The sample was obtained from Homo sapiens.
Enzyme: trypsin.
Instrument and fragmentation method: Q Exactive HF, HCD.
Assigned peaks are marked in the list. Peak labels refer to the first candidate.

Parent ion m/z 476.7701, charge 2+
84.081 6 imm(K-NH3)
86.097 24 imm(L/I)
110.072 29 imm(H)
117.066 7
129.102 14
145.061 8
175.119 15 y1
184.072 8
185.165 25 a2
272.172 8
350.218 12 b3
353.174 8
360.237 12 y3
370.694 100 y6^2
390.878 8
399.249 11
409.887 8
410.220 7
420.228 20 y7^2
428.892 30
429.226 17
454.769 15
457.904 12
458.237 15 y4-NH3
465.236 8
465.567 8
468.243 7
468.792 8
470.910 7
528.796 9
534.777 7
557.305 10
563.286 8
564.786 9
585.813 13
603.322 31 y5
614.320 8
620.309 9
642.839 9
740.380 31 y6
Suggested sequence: IVHQDGKR
Confidence in the match: 99%
Runners-up: none close
PTMs: none; Elemental formula: C40H69N15O12; Mass error: +0.7 ppm; Share of listed intensity explained: 53%; Bonds covered: 5 of 7; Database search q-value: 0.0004; Protein match: Isoform 2 of Dedicator of cytokinesis protein 7 (DOCK7, Q96N67-2); Species: Homo sapiens